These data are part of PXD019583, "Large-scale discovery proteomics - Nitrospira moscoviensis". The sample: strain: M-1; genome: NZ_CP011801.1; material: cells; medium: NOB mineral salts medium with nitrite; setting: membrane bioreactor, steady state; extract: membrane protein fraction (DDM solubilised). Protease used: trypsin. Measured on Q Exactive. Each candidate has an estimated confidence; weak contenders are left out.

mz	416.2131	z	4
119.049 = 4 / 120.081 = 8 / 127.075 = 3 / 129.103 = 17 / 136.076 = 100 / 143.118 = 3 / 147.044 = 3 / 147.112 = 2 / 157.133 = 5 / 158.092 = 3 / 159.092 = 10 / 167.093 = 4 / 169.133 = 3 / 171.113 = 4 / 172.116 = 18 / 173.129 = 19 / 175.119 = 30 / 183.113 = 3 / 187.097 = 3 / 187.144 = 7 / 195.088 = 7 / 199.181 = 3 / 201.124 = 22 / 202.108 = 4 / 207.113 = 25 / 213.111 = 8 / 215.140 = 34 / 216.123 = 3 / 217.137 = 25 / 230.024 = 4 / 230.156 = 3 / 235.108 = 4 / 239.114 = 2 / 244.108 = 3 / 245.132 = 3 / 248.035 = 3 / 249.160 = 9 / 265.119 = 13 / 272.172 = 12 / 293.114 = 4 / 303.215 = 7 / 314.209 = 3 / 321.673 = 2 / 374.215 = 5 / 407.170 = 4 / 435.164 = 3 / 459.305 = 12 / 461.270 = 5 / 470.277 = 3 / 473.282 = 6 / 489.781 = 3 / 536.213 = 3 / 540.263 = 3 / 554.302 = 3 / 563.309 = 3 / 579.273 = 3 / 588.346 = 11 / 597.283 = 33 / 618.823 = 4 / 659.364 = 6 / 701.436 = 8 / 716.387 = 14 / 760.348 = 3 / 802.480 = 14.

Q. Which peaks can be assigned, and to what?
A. 136.076 = Imm-Y, 158.092 = y1-NH3, 175.119 = y1, 217.137 = a2, 230.156 = y4^2, 245.132 = b2, 303.215 = y2, 459.305 = y4, 461.270 = y8-H2O^2, 470.277 = y8^2, 489.781 = y9-H2O^2, 554.302 = y10-H2O^2, 563.309 = y10^2, 588.346 = y5, 618.823 = y11-H2O^2, 701.436 = y6, 802.480 = y7

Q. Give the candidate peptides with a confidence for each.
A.
1. MLYEEGHTLEGVKR (0.99)

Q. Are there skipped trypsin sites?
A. The missed-cleavage count is 1, with no cut after K13.

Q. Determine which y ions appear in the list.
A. y1, y2, y4, y5, y6, y7, y8 and y10.